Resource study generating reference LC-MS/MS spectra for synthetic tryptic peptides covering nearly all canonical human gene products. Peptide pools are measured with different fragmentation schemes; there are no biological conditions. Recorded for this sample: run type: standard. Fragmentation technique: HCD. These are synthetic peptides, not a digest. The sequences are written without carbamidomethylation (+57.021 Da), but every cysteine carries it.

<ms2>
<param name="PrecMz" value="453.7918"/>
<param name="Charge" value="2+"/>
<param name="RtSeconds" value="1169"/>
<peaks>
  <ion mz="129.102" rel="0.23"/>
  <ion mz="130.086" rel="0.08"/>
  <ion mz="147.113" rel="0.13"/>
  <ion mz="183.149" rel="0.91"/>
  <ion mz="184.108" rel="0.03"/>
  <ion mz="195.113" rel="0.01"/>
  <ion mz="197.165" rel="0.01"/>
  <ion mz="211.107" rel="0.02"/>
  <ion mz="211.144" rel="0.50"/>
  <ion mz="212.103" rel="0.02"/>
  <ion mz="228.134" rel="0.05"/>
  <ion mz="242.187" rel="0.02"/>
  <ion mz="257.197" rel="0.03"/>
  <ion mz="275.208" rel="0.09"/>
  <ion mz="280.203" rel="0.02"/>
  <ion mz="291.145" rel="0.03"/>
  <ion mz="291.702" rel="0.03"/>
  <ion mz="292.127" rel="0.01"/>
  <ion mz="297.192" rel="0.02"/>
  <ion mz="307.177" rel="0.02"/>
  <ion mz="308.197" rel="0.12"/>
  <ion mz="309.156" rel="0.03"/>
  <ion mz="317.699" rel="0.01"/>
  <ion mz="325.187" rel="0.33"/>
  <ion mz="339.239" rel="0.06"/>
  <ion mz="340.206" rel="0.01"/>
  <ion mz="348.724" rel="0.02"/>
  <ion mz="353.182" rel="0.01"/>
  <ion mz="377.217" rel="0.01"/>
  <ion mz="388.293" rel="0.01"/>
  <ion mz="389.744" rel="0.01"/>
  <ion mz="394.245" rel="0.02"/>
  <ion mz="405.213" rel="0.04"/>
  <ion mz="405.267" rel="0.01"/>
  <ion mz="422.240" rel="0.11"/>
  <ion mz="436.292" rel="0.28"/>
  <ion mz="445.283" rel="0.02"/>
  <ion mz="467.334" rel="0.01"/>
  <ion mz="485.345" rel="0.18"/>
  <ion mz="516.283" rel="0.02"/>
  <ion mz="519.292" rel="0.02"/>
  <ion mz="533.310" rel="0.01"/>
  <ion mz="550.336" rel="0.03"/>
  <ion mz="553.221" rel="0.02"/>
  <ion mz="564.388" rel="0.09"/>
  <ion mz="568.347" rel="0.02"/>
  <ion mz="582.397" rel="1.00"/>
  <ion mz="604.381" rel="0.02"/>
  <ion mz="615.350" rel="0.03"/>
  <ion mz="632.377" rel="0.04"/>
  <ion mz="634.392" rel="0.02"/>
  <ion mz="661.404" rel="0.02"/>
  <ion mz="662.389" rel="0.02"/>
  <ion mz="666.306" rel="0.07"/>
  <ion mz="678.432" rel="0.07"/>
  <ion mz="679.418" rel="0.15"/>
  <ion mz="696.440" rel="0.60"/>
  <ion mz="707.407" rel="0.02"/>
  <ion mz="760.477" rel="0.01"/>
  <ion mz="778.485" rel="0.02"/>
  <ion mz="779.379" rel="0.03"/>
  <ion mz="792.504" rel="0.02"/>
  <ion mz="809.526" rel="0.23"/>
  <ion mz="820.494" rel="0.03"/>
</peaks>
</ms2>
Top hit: PLNPPIKK, probability 99%
Mods: none | Mass error: -0.9 ppm | Bonds covered: 7 of 7 | Neutral mass: 905.569 Da
Peak assignments: 147.113 -> y1+; 275.208 -> y2+; 388.293 -> y3+; 485.345 -> y4+; 582.397 -> y5+; 291.702 -> y5++; 696.440 -> y6+; 348.724 -> y6++; 809.526 -> y7+; 405.267 -> y7++; 211.144 -> b2+; 325.187 -> b3+; 422.240 -> b4+; 519.292 -> b5+; 632.377 -> b6+; 760.477 -> b7+; 129.102 -> y1-H2O+; 130.086 -> y1-NH3+; 257.197 -> y2-H2O+; 467.334 -> y4-H2O+; 679.418 -> y6-NH3+; 792.504 -> y7-NH3+; 307.177 -> b3-H2O+; 405.213 -> b4-NH3+; 615.350 -> b6-NH3+; 183.149 -> a2+; 297.192 -> a3+; 394.245 -> a4+; 604.381 -> a6+; 445.283 -> precursor-NH3++; 184.108 -> NP-CO internal; 195.113 -> PP internal; 212.103 -> NP internal; 228.134 -> LN internal; 242.187 -> IK internal; 308.197 -> PPI internal; 309.156 -> NPP internal; 339.239 -> PIK internal; 436.292 -> PPIK internal